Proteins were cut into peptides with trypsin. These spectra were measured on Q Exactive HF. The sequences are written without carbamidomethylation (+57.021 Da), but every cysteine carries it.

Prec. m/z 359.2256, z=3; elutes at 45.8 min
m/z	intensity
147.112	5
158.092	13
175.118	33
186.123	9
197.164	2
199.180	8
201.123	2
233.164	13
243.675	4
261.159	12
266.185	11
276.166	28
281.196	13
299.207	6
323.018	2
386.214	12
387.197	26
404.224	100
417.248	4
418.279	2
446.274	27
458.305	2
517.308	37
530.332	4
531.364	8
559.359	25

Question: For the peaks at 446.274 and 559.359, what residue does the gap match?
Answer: They sit 113.085 apart, and that matches leucine or isoleucine (L/I) (residue mass 113.084).

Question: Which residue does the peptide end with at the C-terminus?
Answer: Arginine, R.

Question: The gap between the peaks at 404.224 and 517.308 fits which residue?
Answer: For a gap of 113.084, the match is leucine or isoleucine (L/I), with residue mass 113.084.

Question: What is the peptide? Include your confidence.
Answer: GKLFLLQTR - 99%

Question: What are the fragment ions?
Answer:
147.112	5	unassigned
158.092	13	y1-NH3
175.118	33	y1
186.123	9	b2
197.164	2	unassigned
199.180	8	unassigned
201.123	2	unassigned
233.164	13	int LF-CO
243.675	4	unassigned
261.159	12	int LF
266.185	11	unassigned
276.166	28	y2
281.196	13	b3-H2O
299.207	6	b3
323.018	2	unassigned
386.214	12	y3-H2O
387.197	26	y3-NH3
404.224	100	y3
417.248	4	unassigned
418.279	2	a4
446.274	27	b4
458.305	2	unassigned
517.308	37	y4
530.332	4	unassigned
531.364	8	a5
559.359	25	b5

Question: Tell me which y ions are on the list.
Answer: y1, y2, y3 and y4.

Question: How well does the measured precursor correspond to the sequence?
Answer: With a calculated m/z of 359.2256, the error comes to 0.0 ppm.

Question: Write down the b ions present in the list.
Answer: b2, b3, b4 and b5.